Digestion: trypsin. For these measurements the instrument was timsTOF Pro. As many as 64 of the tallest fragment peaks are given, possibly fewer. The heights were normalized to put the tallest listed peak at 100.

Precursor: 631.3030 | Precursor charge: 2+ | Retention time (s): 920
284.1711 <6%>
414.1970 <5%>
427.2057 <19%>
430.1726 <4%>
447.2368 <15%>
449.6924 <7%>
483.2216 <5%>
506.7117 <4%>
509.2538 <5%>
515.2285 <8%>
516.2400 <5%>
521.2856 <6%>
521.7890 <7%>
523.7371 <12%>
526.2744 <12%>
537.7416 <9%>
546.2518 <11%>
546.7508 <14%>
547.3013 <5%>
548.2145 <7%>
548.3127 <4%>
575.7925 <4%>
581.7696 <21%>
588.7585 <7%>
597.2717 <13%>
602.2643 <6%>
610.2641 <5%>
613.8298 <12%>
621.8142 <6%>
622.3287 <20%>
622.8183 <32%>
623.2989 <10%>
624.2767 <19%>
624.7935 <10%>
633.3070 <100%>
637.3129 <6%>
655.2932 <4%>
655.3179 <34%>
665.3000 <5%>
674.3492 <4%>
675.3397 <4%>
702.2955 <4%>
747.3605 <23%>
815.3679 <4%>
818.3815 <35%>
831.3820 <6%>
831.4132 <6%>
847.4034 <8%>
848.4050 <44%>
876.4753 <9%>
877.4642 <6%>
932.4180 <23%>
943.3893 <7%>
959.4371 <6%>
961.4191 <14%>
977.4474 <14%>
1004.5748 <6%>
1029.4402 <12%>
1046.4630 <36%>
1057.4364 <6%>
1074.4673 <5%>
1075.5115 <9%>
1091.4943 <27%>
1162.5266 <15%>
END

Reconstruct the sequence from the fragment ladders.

With a charge of 2+, the precursor at m/z 631.3030 amounts to 1260.591 Da as a neutral molecule.

Take water plus a proton (19.018) as the start and read the y series from the C-terminus:
y2 284.1711: +265.1533 = tentatively H + K, order unknown
y3 447.2368: +163.0657 = Y
y4 633.3070: +186.0702 = W
y5 747.3605: +114.0535 = N
y6 848.4050: +101.0445 = T
y7 977.4474: +129.0424 = E
y8 1091.4943: +114.0469 = N
y9 1162.5266: +71.0323 = A
Step from the last y ion to MH+: 99.07 = V

Here is the b series, read from the N-terminus and starting from a proton (1.007):
b? 414.1970: +413.1897 = residues not identified by this step
b? 815.3679: +401.1709 = residues not identified by this step
Interval from the last b ion to the full peptide (MH+ less H2O): 428.22 = residues not identified by this step

Putting the steps together: VANETNWY<265.1533>. This is not a full sequence.

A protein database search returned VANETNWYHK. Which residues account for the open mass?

265.1533: HK, 265.154 by calculation
The peptide's calculated mass is 1260.589 Da.

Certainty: confident, 99%
Labelled peaks:
| m/z | ion |
|---|---|
| 633.3070 | y4 |
| 848.4050 | y6 |
| 1091.4943 | y8 |
| 747.3605 | y5 |
| 581.7696 | y9^2 |
| 1162.5266 | y9 |
| 447.2368 | y3 |
| 961.4191 | b8-NH3 |
| 977.4474 | y7 |
| 546.2518 | y8^2 |
| 537.7416 | y8-NH3^2 |
| 831.3820 | y6-NH3 |
| 284.1711 | y2 |
| 959.4371 | y7-H2O |
| 414.1970 | b4 |
| 1074.4673 | y8-NH3 |
| 815.3679 | b7 |